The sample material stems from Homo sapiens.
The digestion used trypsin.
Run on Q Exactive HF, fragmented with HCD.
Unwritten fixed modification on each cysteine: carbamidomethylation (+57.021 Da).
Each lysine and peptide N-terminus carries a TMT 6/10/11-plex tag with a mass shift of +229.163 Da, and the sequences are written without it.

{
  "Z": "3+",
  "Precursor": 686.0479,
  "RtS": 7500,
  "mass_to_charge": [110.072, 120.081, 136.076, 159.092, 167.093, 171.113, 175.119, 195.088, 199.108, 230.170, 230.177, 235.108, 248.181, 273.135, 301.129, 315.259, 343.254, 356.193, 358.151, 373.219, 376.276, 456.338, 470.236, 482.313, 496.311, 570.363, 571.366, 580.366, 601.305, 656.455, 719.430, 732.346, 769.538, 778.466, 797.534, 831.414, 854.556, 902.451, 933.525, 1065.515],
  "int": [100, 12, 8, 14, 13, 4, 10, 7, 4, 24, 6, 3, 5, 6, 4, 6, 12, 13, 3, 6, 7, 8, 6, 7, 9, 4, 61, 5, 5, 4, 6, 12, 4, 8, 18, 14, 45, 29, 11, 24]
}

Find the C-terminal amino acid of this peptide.
It is arginine (R).

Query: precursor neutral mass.
Neutral mass: 2055.122 Da; formula: (m/z − 1.00728) × 3.

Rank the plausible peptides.
ILDLLGHYAVMNNPTR
Chance of being right: 99%

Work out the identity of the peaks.
Imm-H 110.072, Imm-Y 136.076, internal GH-CO 167.093, internal LG 171.113, y1 175.119, internal GH 195.088, internal PT 199.108, intact tag 230.170, internal YA 235.108, internal HY-CO 273.135, internal HY 301.129, a1 315.259, b1 343.254, y3-NH3 356.193, internal GHY 358.151, y3 373.219, b2 456.338, y4-NH3 470.236, b7++ 496.311, b3 571.366, y5 601.305, y6 732.346, a5 769.538, b5 797.534, y7 831.414, b6 854.556, y8 902.451, y9 1065.515

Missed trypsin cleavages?
Missed cleavages: none.